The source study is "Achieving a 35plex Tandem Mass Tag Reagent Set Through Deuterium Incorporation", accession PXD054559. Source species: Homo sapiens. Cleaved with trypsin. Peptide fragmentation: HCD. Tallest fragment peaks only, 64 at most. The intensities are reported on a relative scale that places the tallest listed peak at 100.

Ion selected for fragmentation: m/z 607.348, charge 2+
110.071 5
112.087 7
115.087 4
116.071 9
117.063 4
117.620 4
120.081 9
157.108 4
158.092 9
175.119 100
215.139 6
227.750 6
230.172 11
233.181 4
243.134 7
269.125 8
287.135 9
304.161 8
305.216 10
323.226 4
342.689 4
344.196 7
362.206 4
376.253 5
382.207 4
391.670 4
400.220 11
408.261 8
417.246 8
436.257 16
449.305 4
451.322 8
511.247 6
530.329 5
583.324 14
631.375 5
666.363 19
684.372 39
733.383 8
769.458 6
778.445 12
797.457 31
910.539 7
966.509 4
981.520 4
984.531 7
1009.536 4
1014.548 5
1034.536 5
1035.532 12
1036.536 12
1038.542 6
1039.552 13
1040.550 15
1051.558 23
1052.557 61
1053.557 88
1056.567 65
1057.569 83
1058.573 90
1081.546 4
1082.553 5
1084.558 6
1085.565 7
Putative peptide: (+304.21)-MFTILER
P(correct): 90%
Chemical formula: C49[13C]7H93N11[15N]2O14S
Calculated monoisotopic mass: 1212.6861 Da
Matched intensity: 35%
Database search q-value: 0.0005
Species: Homo sapiens
Order not fixed by the main ion series: none
Annotation: {"175.119": "y1", "304.161": "y2", "417.246": "y3", "530.329": "y4", "631.375": "y5", "778.445": "y6", "436.257": "b1", "583.324": "b2", "684.372": "b3", "797.457": "b4", "910.539": "b5", "157.108": "y1-H2O", "158.092": "y1-NH3", "287.135": "y2-NH3", "400.220": "y3-NH3", "666.363": "b3-H2O", "408.261": "a1", "769.458": "a4", "344.196": "internal FTI-H2O", "362.206": "internal FTI", "112.087": "R-NH3 immonium", "120.081": "F immonium", "305.216": "whole tag"}